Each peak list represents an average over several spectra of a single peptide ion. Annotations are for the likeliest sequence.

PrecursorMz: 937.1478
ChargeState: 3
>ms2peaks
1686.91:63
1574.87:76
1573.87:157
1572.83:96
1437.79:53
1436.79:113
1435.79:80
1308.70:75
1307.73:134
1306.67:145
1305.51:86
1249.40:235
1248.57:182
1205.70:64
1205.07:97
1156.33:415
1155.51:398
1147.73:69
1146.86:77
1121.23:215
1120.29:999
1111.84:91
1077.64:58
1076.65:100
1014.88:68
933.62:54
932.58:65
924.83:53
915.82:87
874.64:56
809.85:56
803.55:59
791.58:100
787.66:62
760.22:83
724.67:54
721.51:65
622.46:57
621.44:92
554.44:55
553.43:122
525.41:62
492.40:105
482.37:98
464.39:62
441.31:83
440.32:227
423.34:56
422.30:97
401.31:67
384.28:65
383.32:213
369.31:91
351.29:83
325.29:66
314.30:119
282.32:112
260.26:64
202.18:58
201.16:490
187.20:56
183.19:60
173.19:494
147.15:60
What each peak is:
147.15	y1 +K
260.26	y2 +I
492.40	y4 +TM
621.44	y5 +E
791.58	y7 +AV
1436.79	y14
1573.87	y15 +H
787.66	y15++
525.41	y15+++
1686.91	y16 +L
1120.29	y21++
1155.51	y22++ +A
1205.07	y23++ +V
1248.57	y24++ +S
1305.51	y25++ +L
201.16	b2 +SL
314.30	b3 +L
401.31	b4 +S
1146.86	y22-H2O++
183.19	b2-H2O
383.32	b4-H2O
482.37	b5-H2O
553.43	b6-H2O
173.19	a2
384.28	b4-H2O M+1
554.44	b6-H2O M+1
1437.79	y14 M+1
1574.87	y15 M+1
Best hit: SLLSVAPLNDILHEGSAAN(+0.98)DAVETMIK (medium, 65%); alternatively SLLSVAPLN(+0.98)DILHEGSAANDAVETMIK (very low, 35%)

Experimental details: The sample was sourced from Zea mays. Fragmentation was done with HCD. Expect fragment mass errors of up to 0.5 m/z.